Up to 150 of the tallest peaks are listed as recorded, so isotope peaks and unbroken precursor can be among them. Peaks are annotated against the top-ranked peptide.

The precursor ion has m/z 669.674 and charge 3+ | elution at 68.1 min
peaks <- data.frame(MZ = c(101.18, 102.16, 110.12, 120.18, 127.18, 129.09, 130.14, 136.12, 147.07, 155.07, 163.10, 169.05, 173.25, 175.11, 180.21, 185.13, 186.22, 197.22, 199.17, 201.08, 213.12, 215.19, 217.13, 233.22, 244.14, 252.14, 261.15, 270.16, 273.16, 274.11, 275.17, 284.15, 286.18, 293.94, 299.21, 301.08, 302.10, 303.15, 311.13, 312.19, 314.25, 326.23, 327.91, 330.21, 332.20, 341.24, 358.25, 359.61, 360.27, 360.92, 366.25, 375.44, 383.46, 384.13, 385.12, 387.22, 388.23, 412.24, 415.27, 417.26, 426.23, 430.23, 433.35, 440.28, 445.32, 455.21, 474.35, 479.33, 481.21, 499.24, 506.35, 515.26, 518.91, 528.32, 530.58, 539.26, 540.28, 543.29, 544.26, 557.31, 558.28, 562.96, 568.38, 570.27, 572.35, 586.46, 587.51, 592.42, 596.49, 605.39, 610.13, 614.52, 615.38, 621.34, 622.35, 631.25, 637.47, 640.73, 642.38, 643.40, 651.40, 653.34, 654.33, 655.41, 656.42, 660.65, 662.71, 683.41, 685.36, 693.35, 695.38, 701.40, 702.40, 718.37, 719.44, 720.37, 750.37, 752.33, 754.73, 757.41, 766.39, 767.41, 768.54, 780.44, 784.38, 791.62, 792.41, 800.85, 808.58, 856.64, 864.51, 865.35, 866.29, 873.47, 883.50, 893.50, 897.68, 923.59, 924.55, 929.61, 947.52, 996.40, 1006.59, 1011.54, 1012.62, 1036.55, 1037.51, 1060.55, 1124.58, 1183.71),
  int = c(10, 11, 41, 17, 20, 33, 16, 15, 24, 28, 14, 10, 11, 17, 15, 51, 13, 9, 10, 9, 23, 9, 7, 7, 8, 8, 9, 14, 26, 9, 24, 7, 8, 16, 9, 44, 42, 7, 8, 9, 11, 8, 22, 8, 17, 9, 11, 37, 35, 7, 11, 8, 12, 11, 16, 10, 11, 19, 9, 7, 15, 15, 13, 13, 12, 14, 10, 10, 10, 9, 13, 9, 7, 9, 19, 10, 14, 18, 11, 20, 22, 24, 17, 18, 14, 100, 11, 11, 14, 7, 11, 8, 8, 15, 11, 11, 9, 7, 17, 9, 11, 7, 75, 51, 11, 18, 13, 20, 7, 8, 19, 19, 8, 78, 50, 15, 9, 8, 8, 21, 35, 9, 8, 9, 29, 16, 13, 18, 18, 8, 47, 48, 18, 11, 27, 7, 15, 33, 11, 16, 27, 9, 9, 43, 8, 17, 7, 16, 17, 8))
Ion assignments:
129.09 → y1-H2O
136.12 → imm Y
147.07 → y1
185.13 → a2
213.12 → b2
252.14 → b3-H2O
270.16 → b3
275.17 → y2
385.12 → b4
388.23 → y3
481.21 → b5-H2O
499.24 → b5
562.96 → y9++
568.38 → y5-H2O
570.27 → b6
572.35 → b11++
586.46 → y5
587.51 → y5 isotope
683.41 → b7 or y6-H2O
701.40 → y6
766.39 → b8-H2O
767.41 → b8-H2O isotope
784.38 → b8
864.51 → y7
883.50 → b9
1011.54 → y8
1012.62 → y8 isotope
1124.58 → y9
Best match: DPGDNALTVIM(ox)YDPTIKK
Conf.: firm, 99%
Modifications: oxidation on M11
Chemical formula: C88H143N21O30S
Share of listed intensity explained: 27%
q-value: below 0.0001
From protein: Uncharacterized protein (SPN3US_0182, G5DES5)
Residues: 110-127
Organism: Salmonella phage
Precursor neutral mass: 2006.000 Da
Residues the ladder does not order: D1-P2, L7-T8, P14-T15

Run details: Sample organism: Salmonella phage SPN3US. Conditions of this sample: material: cells; medium: M9CA medium with glucose. Enzyme: trypsin. The peptides were measured on Orbitrap Fusion Lumos. The fragment scans are low resolution (about ±0.5 m/z).